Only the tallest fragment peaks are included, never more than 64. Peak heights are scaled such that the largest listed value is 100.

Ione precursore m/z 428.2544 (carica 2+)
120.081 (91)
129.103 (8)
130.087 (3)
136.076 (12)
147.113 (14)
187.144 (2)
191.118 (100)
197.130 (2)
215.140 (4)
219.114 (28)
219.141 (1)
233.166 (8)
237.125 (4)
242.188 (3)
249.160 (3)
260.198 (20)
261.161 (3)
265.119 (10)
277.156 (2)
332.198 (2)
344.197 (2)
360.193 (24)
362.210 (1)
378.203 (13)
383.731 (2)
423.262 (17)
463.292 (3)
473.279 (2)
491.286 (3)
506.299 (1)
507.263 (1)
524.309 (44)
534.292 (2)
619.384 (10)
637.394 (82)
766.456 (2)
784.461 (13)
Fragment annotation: {"imm(F)": 120.081, "y1-H2O": 129.103, "y1-NH3": 130.087, "imm(Y)": 136.076, "y1": 147.113, "internal LT-CO": 187.144, "a2": 191.118, "internal LT-H2O": 197.130, "internal LT": 215.140, "b2": 219.114, "internal FL-CO": 233.166, "internal TY-CO": 237.125, "y2-H2O": 242.188, "internal YL-CO": 249.160, "y2": 260.198, "internal FL": 261.161, "internal TY": 265.119, "internal YL": 277.156, "b3": 332.198, "internal FLT-H2O": 344.197, "internal LTY-H2O": 360.193, "internal FLT": 362.210, "internal LTY": 378.203, "y6-H2O²⁺": 383.731, "y3": 423.262, "internal LTYL": 491.286, "y4-H2O": 506.299, "y4": 524.309, "y5-H2O": 619.384, "y5": 637.394, "y6-H2O": 766.456, "y6": 784.461}
Putative peptide: AFLTYLK
Assignment confidence: 0.99
Could also be: none
PTMs: none; Monoisotopic mass: 854.4902 Da; Intensity explained: 98%; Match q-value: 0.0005; Measured neutral mass: 854.494 Da; Residues the ladder does not order: none

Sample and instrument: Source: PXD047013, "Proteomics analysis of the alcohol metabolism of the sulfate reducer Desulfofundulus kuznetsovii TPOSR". Taxon: Desulfofundulus sp. TPOSR. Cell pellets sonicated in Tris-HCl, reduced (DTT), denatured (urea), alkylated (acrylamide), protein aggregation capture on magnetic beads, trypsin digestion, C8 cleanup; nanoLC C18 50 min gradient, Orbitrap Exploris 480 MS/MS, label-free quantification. Recorded for this sample: strain: TPOSR (DSM 110707); genome: GCF_011393055.1; material: cells; treatment: lactate (20 mM) as electron donor; time: mid-exponential phase. The protein sample was treated with trypsin for digestion. Instrument: Orbitrap Exploris 480 (fragmentation by HCD).